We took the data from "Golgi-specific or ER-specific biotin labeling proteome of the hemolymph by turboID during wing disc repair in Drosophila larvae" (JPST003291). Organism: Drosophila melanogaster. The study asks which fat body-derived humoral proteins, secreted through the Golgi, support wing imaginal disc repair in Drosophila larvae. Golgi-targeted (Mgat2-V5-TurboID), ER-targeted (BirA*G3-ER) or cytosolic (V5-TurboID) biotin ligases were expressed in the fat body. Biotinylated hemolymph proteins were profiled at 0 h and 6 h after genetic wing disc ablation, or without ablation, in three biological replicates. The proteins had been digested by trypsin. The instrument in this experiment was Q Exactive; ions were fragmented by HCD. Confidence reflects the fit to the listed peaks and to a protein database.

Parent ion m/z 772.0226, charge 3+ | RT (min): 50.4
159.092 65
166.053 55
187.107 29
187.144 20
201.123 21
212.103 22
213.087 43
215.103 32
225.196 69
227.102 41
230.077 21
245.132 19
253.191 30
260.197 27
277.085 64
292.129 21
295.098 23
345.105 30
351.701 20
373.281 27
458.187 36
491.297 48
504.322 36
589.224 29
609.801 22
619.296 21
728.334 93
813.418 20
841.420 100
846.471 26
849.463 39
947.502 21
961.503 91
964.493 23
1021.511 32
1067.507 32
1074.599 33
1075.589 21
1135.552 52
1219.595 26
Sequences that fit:
1. LSHGFGEIPEFSWYQQIEM(+15.99): 90%
Mods: oxidation on M19 | Formula: C107H148N24O32S | Monoisotopic mass: 2313.0412 Da | Intensity explained: 31% | Cleavages seen: 6 of 18 | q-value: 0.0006 | From protein: Larval serum protein 1 beta chain (Lsp1beta, P11996) | Taxon: Drosophila melanogaster | Observed mass: 2313.046 Da | Cleavage: one end was not made by the enzyme | Order taken from the database: L1-S2, H3-E7, P9-E10, F11-I17
Peak assignments:
159.092,immonium W
166.053,y1
201.123,b2
277.085,y2-H2O
295.098,y2
728.334,b7
841.420,b8
1067.507,b10